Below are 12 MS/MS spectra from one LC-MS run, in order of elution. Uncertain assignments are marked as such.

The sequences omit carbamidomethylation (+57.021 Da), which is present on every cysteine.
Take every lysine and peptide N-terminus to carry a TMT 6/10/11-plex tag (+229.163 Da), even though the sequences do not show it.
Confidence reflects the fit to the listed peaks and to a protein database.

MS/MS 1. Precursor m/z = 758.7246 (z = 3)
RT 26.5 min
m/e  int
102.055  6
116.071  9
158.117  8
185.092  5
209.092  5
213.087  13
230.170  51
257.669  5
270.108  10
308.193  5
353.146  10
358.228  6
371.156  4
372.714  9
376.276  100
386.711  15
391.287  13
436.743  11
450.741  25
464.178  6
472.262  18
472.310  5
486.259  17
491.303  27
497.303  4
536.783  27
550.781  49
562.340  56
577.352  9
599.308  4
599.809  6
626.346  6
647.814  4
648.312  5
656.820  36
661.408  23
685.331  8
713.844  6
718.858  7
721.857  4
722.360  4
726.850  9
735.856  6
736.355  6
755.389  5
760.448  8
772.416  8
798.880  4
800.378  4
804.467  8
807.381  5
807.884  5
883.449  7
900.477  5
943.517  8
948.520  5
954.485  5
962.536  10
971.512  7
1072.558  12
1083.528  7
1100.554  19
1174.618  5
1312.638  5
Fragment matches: 376.276 -> y1 +K; 491.303 -> y2 +D; 562.340 -> y3 +A; 661.408 -> y4 +V; 804.467 -> y5 +E[Methyl]; 962.536 -> y7 +GT; 1174.618 -> y9 +PD; 358.228 -> b1 +Q; 257.669 -> b2++ +R; 772.416 -> b4 +EE; 386.711 -> b4++; 900.477 -> b5 +Q; 450.741 -> b5++; 971.512 -> b6 +A; 486.259 -> b6++; 1100.554 -> b7 +E; 550.781 -> b7++; 599.308 -> b8++ +P; 1312.638 -> b9 +D; 656.820 -> b9++; 685.331 -> b10++ +G; 735.856 -> b11++ +T; 807.381 -> b12++ +E[Methyl]; 807.884 -> y13-NH3++; 497.303 -> b2-NH3; 626.346 -> b3-NH3; 755.389 -> b4-NH3; 883.449 -> b5-NH3; 954.485 -> b6-NH3; 1083.528 -> b7-NH3; 647.814 -> b9-H2O++; 648.312 -> b9-NH3++; 726.850 -> b11-H2O++; 943.517 -> a6; 1072.558 -> a7; 185.092 -> internal-PD-CO; 213.087 -> internal-PD; 270.108 -> internal-PDG; 371.156 -> internal-PDGT; 102.055 -> imm(E); 230.170 -> tag ion; 599.809 -> b8++ isotope; 736.355 -> b11++ isotope
Possible sequences:
1) QREEQAEPDGTE[Methyl]VADK: 90%
Molecular formula: C89[13C]8H158N24[15N]2O36
Calculated monoisotopic mass: 2273.1541 Da
Mass error: -0.9 ppm

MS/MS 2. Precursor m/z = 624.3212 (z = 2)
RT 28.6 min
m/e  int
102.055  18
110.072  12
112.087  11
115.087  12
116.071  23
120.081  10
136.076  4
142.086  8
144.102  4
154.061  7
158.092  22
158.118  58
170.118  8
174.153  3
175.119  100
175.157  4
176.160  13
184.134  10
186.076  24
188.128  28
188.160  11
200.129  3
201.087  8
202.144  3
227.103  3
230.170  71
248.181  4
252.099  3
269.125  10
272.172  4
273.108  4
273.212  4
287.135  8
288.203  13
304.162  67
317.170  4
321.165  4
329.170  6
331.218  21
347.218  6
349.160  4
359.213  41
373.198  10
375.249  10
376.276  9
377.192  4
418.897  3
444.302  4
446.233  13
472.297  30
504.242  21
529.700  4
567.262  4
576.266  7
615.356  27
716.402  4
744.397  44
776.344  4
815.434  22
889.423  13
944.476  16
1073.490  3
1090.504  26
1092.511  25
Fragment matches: 175.119 -> y1 +R; 304.162 -> y2 +E; 504.242 -> y4 +EA; 776.344 -> y6 +E[Methyl]E; 889.423 -> y7 +I; 359.213 -> b1 +E; 472.297 -> b2 +I; 615.356 -> b3 +E[Methyl]; 744.397 -> b4 +E; 944.476 -> b6 +EA; 158.092 -> y1-NH3; 287.135 -> y2-NH3; 331.218 -> a1; 444.302 -> a2; 716.402 -> a4; 201.087 -> internal-EA; 273.108 -> internal-E[Methyl]E; 102.055 -> imm(E); 112.087 -> imm(R-NH3); 230.170 -> tag ion
Possible sequences:
1) EIE[Methyl]EEAER: 80%
2) EIE[Methyl]EAEER: 5%
The order of two neighbouring residues is in doubt.

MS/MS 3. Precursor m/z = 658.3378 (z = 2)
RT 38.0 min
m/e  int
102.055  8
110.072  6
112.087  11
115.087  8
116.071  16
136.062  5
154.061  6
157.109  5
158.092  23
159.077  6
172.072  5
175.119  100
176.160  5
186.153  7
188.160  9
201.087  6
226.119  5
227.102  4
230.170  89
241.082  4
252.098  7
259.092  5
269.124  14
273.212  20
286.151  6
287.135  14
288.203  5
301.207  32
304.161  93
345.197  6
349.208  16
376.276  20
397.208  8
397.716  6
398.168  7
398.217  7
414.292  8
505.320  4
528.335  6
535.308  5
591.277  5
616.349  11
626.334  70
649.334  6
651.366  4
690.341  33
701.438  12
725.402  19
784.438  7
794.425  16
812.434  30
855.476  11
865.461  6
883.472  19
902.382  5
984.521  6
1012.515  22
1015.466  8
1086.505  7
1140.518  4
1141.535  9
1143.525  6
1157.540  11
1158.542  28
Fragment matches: 175.119 -> y1 +R; 304.161 -> y2 +E; 591.277 -> y5 +SAE; 690.341 -> y6 +V; 902.382 -> y8 +D[Dehydrated]D; 1015.466 -> y9 +L; 301.207 -> b1 +A; 414.292 -> b2 +L; 626.334 -> b4 +D[Dehydrated]D; 725.402 -> b5 +V; 812.434 -> b6 +S; 883.472 -> b7 +A; 1012.515 -> b8 +E; 157.109 -> y1-H2O; 158.092 -> y1-NH3; 286.151 -> y2-H2O; 287.135 -> y2-NH3; 794.425 -> b6-H2O; 865.461 -> b7-H2O; 273.212 -> a1; 784.438 -> a6; 855.476 -> a7; 984.521 -> a8; 649.334 -> precursor-H2O++; 159.077 -> internal-SA; 201.087 -> internal-AE; 241.082 -> internal-EE-H2O; 259.092 -> internal-EE; 102.055 -> imm(E); 112.087 -> imm(R-NH3); 230.170 -> tag ion
Possible sequences:
1) ALD[Dehydrated]DVSAEER: 45%
2) ALDD[Dehydrated]VSAEER: 45%
Localization is not certain.

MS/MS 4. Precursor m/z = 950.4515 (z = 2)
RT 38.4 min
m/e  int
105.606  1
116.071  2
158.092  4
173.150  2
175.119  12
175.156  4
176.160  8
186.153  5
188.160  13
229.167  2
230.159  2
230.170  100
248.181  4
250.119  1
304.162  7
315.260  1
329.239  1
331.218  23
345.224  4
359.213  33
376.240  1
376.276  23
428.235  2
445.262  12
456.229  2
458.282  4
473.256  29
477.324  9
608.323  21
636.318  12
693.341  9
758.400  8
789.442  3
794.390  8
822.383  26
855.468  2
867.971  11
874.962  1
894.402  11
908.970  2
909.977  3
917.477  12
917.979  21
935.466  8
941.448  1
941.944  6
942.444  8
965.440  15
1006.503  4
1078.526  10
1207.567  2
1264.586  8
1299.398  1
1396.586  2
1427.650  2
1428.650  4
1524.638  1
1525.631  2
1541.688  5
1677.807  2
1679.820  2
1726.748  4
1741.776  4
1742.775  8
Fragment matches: 376.276 -> y1 +K; 477.324 -> y2 +T; 894.402 -> y5 +D[Dehydrated]CC; 965.440 -> y6 +A; 1078.526 -> y7 +L; 1207.567 -> y8 +E; 1264.586 -> y9 +G; 1427.650 -> y10 +Y; 1541.688 -> y11 +N; 359.213 -> b1 +E; 473.256 -> b2 +N; 636.318 -> b3 +Y; 693.341 -> b4 +G; 822.383 -> b5 +E; 935.466 -> b6 +L; 1006.503 -> b7 +A; 1524.638 -> b11; 456.229 -> b2-NH3; 331.218 -> a1; 445.262 -> a2; 608.323 -> a3; 794.390 -> a5; 941.448 -> precursor-H2O++; 941.944 -> precursor-NH3++; 230.170 -> tag ion; 942.444 -> precursor-NH3++ isotope; 1525.631 -> b11 isotope
Possible sequences:
1) ENYGELAD[Dehydrated]CCTK: 90%
Molecular formula: C74[13C]8H128N18[15N]2O27S2
Calculated monoisotopic mass: 1898.8908 Da
Mass error: -1.3 ppm

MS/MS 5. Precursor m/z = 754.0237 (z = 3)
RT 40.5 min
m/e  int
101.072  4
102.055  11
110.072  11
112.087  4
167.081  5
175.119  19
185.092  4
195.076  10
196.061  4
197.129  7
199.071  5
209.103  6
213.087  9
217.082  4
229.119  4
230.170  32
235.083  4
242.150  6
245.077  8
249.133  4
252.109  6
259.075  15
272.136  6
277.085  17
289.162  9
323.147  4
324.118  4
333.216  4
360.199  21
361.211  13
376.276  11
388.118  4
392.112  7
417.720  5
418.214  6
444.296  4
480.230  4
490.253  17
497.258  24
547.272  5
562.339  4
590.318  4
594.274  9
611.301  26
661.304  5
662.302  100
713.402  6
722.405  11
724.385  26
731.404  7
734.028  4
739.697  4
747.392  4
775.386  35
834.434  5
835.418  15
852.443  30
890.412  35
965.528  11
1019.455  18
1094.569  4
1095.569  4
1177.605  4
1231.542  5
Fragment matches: 175.119 -> y1 +R; 289.162 -> y2 +N; 360.199 -> y3 +A; 497.258 -> y4 +H; 249.133 -> y4++; 611.301 -> y5 +N; 724.385 -> y6 +L; 852.443 -> y7 +Q; 965.528 -> y8 +I; 1094.569 -> y9 +E; 361.211 -> b1 +M; 490.253 -> b2 +E; 547.272 -> b3 +G; 662.302 -> b4 +D; 775.386 -> b5 +L; 890.412 -> b6 +N[Deamidated]; 1019.455 -> b7 +E; 272.136 -> y2-NH3; 480.230 -> y4-NH3; 594.274 -> y5-NH3; 835.418 -> y7-NH3; 418.214 -> y7-NH3++; 1177.605 -> y10-CH4SO; 1231.542 -> b9-CH4SO; 333.216 -> a1; 747.392 -> a5; 209.103 -> internal-HA; 217.082 -> internal-N[Deamidated]E-CO; 229.119 -> internal-DL; 242.150 -> internal-IQ; 245.077 -> internal-N[Deamidated]E; 252.109 -> internal-NH; 259.075 -> internal-EM[Oxidation]-H2O; 277.085 -> internal-EM[Oxidation]; 323.147 -> internal-NHA; 392.112 -> internal-N[Deamidated]EM[Oxidation]; 101.072 -> imm(Q); 102.055 -> imm(E); 110.072 -> imm(H); 112.087 -> imm(R-NH3); 230.170 -> tag ion; 1095.569 -> y9 isotope
Possible sequences:
1) MEGDLN[Deamidated]EM[Oxidation]EIQLNHANR: 99%
Molecular formula: C89[13C]4H151N26[15N]O34S2
Calculated monoisotopic mass: 2259.0463 Da
Mass error: +1.3 ppm

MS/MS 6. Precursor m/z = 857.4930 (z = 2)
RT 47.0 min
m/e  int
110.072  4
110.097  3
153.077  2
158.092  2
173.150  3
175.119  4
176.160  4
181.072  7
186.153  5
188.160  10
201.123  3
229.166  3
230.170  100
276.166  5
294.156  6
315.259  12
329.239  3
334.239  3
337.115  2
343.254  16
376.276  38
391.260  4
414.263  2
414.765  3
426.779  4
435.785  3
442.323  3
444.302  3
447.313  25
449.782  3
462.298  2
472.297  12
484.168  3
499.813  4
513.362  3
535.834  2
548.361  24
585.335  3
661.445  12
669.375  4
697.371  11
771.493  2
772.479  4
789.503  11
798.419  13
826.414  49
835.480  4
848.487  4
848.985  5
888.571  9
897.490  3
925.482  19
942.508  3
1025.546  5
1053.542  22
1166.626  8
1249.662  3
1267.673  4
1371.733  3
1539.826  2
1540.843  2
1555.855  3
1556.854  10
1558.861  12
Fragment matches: 376.276 -> y1 +K; 447.313 -> y2 +A; 548.361 -> y3 +T; 661.445 -> y4 +L; 789.503 -> y5 +Q; 888.571 -> y6 +V; 1371.733 -> y11; 343.254 -> b1 +L; 472.297 -> b2 +E; 697.371 -> b5 +D[Dehydrated]AG; 826.414 -> b6 +E; 925.482 -> b7 +V; 1053.542 -> b8 +Q; 1166.626 -> b9 +L; 1267.673 -> b10 +T; 771.493 -> y5-H2O; 772.479 -> y5-NH3; 435.785 -> y6-H2O++; 1249.662 -> b10-H2O; 315.259 -> a1; 444.302 -> a2; 669.375 -> a5; 798.419 -> a6; 897.490 -> a7; 1025.546 -> a8; 848.487 -> precursor-H2O++; 848.985 -> precursor-NH3++; 230.170 -> tag ion
Possible sequences:
1) LED[Dehydrated]AGEVQLTAK: 85%
Molecular formula: C70[13C]8H130N16[15N]2O24
Calculated monoisotopic mass: 1712.9714 Da
Mass error: +0.0 ppm

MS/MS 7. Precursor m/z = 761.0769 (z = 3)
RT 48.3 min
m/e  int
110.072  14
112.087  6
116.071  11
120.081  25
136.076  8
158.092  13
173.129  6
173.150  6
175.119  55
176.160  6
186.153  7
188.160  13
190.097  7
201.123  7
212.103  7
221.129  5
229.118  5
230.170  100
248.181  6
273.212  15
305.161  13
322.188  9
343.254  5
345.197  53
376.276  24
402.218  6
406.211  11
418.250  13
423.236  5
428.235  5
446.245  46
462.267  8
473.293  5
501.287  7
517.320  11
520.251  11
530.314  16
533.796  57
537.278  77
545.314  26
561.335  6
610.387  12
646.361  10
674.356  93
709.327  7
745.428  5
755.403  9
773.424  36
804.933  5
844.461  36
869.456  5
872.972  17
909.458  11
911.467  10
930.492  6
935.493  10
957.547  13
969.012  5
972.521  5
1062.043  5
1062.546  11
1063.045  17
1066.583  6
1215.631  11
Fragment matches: 175.119 -> y1 +R; 322.188 -> y2 +F; 423.236 -> y3 +T; 537.278 -> y4 +N; 709.327 -> y6 +GD; 1066.583 -> y7 +K; 533.796 -> y7++; 969.012 -> y15++; 345.197 -> b1 +D; 446.245 -> b2 +T; 545.314 -> b3 +V; 674.356 -> b4 +E; 773.424 -> b5 +V; 844.461 -> b6 +A; 957.547 -> b7 +L; 1215.631 -> b9 +E[Methyl]D; 872.972 -> b12++ +KGD; 158.092 -> y1-NH3; 305.161 -> y2-NH3; 406.211 -> y3-NH3; 520.251 -> y4-NH3; 428.235 -> b2-H2O; 418.250 -> a2; 517.320 -> a3; 646.361 -> a4; 745.428 -> a5; 755.403 -> precursor-NH3+++; 173.129 -> internal-TV-CO; 201.123 -> internal-TV; 229.118 -> internal-VE; 473.293 -> internal-DK; 530.314 -> internal-DKG; 112.087 -> imm(R-NH3); 120.081 -> imm(F); 230.170 -> tag ion
Possible sequences:
1) DTVEVALE[Methyl]DKGDNTFR: 70%
2) DTVEVALED[Methyl]KGDNTFR: 15%
Localization is not certain.

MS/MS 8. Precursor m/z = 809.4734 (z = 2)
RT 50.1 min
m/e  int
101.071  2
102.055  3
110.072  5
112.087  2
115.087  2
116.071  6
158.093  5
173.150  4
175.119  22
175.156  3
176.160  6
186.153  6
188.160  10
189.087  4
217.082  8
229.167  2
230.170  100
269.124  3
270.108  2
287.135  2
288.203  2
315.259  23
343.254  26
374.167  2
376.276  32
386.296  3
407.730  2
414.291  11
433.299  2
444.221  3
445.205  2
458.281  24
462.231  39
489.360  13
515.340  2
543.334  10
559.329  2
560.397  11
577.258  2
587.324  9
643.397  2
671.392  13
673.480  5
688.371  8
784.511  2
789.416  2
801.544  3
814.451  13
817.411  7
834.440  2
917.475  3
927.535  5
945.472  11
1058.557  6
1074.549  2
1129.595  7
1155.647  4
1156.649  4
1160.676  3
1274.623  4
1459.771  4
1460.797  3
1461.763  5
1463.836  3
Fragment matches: 376.276 -> y1 +K; 489.360 -> y2 +L; 560.397 -> y3 +A; 673.480 -> y4 +L; 801.544 -> y5 +Q; 1160.676 -> y8 +ETE; 343.254 -> b1 +L; 458.281 -> b2 +D; 587.324 -> b3 +E; 688.371 -> b4 +T; 817.411 -> b5 +E; 945.472 -> b6 +Q; 1058.557 -> b7 +L; 1129.595 -> b8 +A; 784.511 -> y5-NH3; 315.259 -> a1; 559.329 -> a3; 789.416 -> a5; 917.475 -> a6; 101.071 -> imm(Q); 102.055 -> imm(E); 230.170 -> tag ion
Possible sequences:
1) LDETEQLALK: 75%

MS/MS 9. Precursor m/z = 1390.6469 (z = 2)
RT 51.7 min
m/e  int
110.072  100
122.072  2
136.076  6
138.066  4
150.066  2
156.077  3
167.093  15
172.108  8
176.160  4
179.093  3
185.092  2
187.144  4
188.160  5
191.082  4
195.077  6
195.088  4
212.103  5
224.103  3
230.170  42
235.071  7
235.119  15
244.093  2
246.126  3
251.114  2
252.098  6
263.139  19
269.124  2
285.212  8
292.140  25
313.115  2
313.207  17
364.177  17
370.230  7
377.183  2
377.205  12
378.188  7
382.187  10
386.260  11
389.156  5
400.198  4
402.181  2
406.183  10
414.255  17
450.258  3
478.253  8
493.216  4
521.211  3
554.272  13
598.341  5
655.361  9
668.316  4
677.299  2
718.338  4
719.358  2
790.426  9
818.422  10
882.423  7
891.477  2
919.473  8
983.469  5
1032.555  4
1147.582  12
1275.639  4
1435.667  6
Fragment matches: 263.139 -> y2 +PF; 400.198 -> y3 +H; 554.272 -> y5 +PG; 668.316 -> y6 +N; 377.205 -> b1 +M[Oxidation]; 478.253 -> b2 +T; 719.358 -> b5 +PSG; 882.423 -> b6 +Y; 983.469 -> b7 +T; 382.187 -> y3-H2O; 414.255 -> b2-CH4SO; 598.341 -> b4-CH4SO; 655.361 -> b5-CH4SO; 818.422 -> b6-CH4SO; 919.473 -> b7-CH4SO; 1032.555 -> b8-CH4SO; 1147.582 -> b9-CH4SO; 1275.639 -> b10-CH4SO; 1435.667 -> b11-CH4SO; 450.258 -> a2; 269.124 -> internal-NPG; 292.140 -> internal-PGH; 402.181 -> internal-QCI; 406.183 -> internal-NPGH; 110.072 -> imm(H); 136.076 -> imm(Y); 230.170 -> tag ion
Possible sequences:
1) M[Oxidation]TPSGYTLDQCIQTGVDNPGHPF: 90%
Molecular formula: C117[13C]4H183N30[15N]O40S2
Calculated monoisotopic mass: 2779.2785 Da
Mass error: +0.3 ppm

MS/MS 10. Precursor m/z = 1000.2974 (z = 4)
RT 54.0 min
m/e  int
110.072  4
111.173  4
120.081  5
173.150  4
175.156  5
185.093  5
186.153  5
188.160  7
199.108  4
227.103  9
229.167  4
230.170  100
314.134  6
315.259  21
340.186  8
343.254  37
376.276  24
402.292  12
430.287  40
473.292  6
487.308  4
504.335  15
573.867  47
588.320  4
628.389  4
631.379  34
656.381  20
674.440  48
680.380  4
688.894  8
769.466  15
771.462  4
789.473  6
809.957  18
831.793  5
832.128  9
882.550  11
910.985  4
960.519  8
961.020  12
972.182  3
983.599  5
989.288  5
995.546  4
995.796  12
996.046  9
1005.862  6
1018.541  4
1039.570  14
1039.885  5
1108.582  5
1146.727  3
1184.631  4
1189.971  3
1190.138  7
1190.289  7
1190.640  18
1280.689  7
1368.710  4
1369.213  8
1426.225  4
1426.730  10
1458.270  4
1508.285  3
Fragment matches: 376.276 -> y1 +K; 504.335 -> y2 +Q; 674.440 -> y4 +GI; 789.473 -> y5 +D; 1146.727 -> y6 +K; 573.867 -> y6++; 631.379 -> y7++ +D; 688.894 -> y8++ +D; 809.957 -> y10++ +IE; 910.985 -> y12++ +SD; 960.519 -> y13++ +V; 831.793 -> y16+++ +TKD; 1189.971 -> y26+++; 343.254 -> b1 +L; 430.287 -> b2 +S; 656.381 -> b4 +PE; 769.466 -> b5 +L; 882.550 -> b6 +L; 983.599 -> b7 +T; 1039.570 -> b15++; 1190.138 -> b18++ +VSD; 1368.710 -> b21++ +IED; 1426.225 -> b22++ +D; 1108.582 -> b24+++ +KD; 487.308 -> y2-NH3; 771.462 -> y5-H2O; 680.380 -> y8-NH3++; 315.259 -> a1; 402.292 -> a2; 628.389 -> a4; 995.546 -> precursor-H2O++++; 995.796 -> precursor-NH3++++; 185.093 -> internal-SP; 199.108 -> internal-PE-CO; 227.103 -> internal-PE; 314.134 -> internal-SPE; 340.186 -> internal-PEL; 473.292 -> internal-KD; 588.320 -> internal-DDK; 120.081 -> imm(F); 230.170 -> tag ion; 832.128 -> y16+++ isotope; 961.020 -> y13++ isotope; 996.046 -> precursor-NH3++++ isotope; 1190.640 -> b18++ isotope; 1369.213 -> b21++ isotope; 1426.730 -> b22++ isotope
Possible sequences:
1) LSPELLTTGSFETKDVSDIEDDKDGIQK selected as M+1: 99%
Molecular formula: C164[13C]16H294N36[15N]4O60
Calculated monoisotopic mass: 3996.1602 Da

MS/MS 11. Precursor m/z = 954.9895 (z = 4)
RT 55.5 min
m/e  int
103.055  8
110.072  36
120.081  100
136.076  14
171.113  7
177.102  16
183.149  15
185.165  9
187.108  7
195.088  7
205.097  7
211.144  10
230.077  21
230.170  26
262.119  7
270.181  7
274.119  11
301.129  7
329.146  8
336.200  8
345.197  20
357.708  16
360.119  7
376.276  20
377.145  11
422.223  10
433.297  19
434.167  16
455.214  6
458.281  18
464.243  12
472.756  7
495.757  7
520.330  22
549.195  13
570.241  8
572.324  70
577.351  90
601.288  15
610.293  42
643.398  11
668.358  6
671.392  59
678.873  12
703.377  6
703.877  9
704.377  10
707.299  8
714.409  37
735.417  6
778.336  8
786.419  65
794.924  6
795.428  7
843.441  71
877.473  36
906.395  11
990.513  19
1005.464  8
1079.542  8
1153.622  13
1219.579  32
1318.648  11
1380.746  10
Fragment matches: 376.276 -> y1 +K; 433.297 -> y2 +G; 520.330 -> y3 +S; 577.351 -> y4 +G; 714.409 -> y5 +H; 357.708 -> y5++; 877.473 -> y6 +Y; 1153.622 -> y8 +YI; 1380.746 -> y11 +GAV; 794.924 -> y13++ +HA; 1079.542 -> y18++; 345.197 -> b1 +D; 458.281 -> b2 +L; 572.324 -> b3 +N; 671.392 -> b4 +V; 786.419 -> b5 +D; 843.441 -> b6 +G; 990.513 -> b7 +F; 1219.579 -> b9 +ND; 1318.648 -> b10 +V; 643.398 -> a4; 171.113 -> internal-IG; 177.102 -> internal-GF-CO; 183.149 -> internal-PL-CO; 195.088 -> internal-HG; 205.097 -> internal-GF; 211.144 -> internal-PL; 230.077 -> internal-ND; 262.119 -> internal-FN; 270.181 -> internal-VIG; 301.129 -> internal-YH; 329.146 -> internal-NVD; 377.145 -> internal-FND; 434.167 -> internal-DGFN; 455.214 -> internal-PLED; 570.241 -> internal-PLEDD; 707.299 -> internal-PLEDDH; 110.072 -> imm(H); 120.081 -> imm(F); 136.076 -> imm(Y); 230.170 -> tag ion; 795.428 -> y13++ isotope
Possible sequences:
1) DLNVDGFNDVVIGAPLEDDHAGAVYIYHGSGK selected as M+1: 99%
Molecular formula: C165[13C]8H261N41[15N]2O54
Calculated monoisotopic mass: 3814.9208 Da

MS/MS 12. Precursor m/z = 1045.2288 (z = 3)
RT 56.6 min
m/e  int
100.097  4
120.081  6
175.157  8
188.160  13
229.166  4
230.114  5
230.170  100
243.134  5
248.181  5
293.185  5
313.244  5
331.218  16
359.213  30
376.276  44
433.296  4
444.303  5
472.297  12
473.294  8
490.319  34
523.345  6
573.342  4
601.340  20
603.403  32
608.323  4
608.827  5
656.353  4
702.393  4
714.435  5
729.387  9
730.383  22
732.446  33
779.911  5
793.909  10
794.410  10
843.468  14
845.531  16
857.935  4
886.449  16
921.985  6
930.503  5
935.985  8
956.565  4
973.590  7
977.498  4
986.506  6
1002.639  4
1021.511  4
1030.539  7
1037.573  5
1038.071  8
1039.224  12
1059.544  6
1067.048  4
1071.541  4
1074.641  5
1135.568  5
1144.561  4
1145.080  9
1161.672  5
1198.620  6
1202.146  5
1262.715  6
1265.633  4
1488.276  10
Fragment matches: 376.276 -> y1 +K; 490.319 -> y2 +N; 603.403 -> y3 +L; 732.446 -> y4 +E; 845.531 -> y5 +I; 973.590 -> y6 +Q; 1074.641 -> y7 +T; 1161.672 -> y8 +S; 1262.715 -> y9 +T; 1037.573 -> y17++; 1202.146 -> y20++ +LSE; 359.213 -> b1 +E; 472.297 -> b2 +L; 601.340 -> b3 +E; 730.383 -> b4 +E; 843.468 -> b5 +L; 930.503 -> b6 +S; 1059.544 -> b7 +E; 608.323 -> b8++ +R; 729.387 -> b10++ +LE; 793.909 -> b11++ +E; 857.935 -> b13++ +AG; 886.449 -> b14++ +G; 935.985 -> b15++ +V; 986.506 -> b16++ +T; 1265.633 -> b21++; 473.294 -> y2-NH3; 714.435 -> y4-H2O; 956.565 -> y6-NH3; 1198.620 -> b8-NH3; 656.353 -> b9-NH3++; 977.498 -> b16-H2O++; 1021.511 -> b17-NH3++; 1071.541 -> b18-H2O++; 1135.568 -> b19-H2O++; 331.218 -> a1; 444.303 -> a2; 573.342 -> a3; 1039.224 -> precursor-NH3+++; 230.114 -> internal-TQ; 243.134 -> internal-LE; 230.170 -> tag ion; 608.827 -> b8++ isotope; 794.410 -> b11++ isotope; 1038.071 -> y17++ isotope
Possible sequences:
1) ELEELSERLEEAGGVTSTQIELNK selected as M+1: 99%
Molecular formula: C128[13C]8H228N32[15N]2O49
Calculated monoisotopic mass: 3131.6603 Da

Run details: The biological source of the sample is Mus musculus. Conditions of this sample: strain: C57BL/6 background; material: tibialis anterior muscle; health: mixed: healthy and Duchenne muscular dystrophy models; time: 16 weeks of age; multiplexed genotypes: wild type, mdx, mdx52 (3 mice each); fraction: IEF fraction 23. Proteolysis was carried out with trypsin. The instrument in this experiment was Q Exactive; ions were fragmented by HCD.